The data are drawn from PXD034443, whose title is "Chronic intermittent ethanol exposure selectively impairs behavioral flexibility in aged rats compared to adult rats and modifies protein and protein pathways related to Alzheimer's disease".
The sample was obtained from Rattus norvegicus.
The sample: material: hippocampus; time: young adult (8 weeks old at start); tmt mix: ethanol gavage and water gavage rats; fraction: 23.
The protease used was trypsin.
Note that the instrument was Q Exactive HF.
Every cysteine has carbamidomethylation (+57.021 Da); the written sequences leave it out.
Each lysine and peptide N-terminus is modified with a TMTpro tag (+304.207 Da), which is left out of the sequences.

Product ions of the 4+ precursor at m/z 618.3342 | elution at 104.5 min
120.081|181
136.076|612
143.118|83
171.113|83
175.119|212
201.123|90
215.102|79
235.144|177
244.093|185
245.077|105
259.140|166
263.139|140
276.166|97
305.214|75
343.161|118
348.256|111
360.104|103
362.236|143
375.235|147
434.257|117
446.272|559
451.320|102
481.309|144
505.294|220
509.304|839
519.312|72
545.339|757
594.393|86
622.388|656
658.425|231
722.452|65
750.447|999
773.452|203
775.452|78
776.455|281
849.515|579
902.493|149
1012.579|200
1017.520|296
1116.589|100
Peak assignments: 175.119: y1, 276.166: y2, 375.235: y3, 446.272: y4, 545.339: y5, 658.425: y6, 773.452: y7, 902.493: y8, 1017.520: y9, 1116.589: y10, 362.236: b1, 509.304: b2, 622.388: b3, 750.447: b4, 849.515: b5, 1012.579: b6, 259.140: y2-NH3, 481.309: a2, 594.393: a3, 722.452: a4, 143.118: int VA-CO, 171.113: int VA, 201.123: int VT, 215.102: int VD, 235.144: int VY-CO, 244.093: int DQ, 245.077: int DE, 263.139: int VY, 343.161: int VDQ, 360.104: int DED, 120.081: immonium F, 136.076: immonium Y, 305.214: cleaved tag
Call: GFIQVYVDQVDEDIVAVTR
ID confidence: 99%
Not ruled out: -
Mods: only the fixed ones
Monoisotopic mass: 2469.3076 Da
Mass error: +0.0 ppm
Bond coverage: 16 of 18
Protein match: Glycogen debranching enzyme (Agl, A6HVA9)
Taxon: Rattus norvegicus
Observed mass: 2469.308 Da